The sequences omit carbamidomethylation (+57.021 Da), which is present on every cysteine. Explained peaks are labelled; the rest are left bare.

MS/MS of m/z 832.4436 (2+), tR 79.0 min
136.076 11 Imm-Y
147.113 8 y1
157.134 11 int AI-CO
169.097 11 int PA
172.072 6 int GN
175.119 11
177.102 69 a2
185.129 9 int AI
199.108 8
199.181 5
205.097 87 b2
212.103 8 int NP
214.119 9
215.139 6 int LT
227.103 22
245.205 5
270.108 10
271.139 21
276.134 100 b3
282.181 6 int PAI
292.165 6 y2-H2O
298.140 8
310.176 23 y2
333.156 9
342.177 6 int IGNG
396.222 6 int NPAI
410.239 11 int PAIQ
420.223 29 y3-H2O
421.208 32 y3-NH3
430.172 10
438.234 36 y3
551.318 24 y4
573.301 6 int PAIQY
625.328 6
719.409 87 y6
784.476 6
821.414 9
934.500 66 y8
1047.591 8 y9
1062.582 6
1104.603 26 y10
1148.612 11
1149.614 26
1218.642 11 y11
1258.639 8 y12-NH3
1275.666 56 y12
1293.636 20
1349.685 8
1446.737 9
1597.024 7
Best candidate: GFAIGNGLTNPAIQYK [high]
Modified residues: none | Theoretical neutral mass: 1662.8730 Da | Precursor error: -0.2 ppm | Matched intensity: 77% | Bonds covered: 12 of 15 | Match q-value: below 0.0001 | Protein: Carboxypeptidase (KK1_029348, A0A151S285) | Protein positions: 248-263 | Observed mass: 1662.873 Da

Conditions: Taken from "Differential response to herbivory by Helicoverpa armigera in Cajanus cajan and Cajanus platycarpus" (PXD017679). The material is from Cajanus cajan. Experimental condition: material: leaf. The sample was digested using trypsin. Run on Q Exactive HF.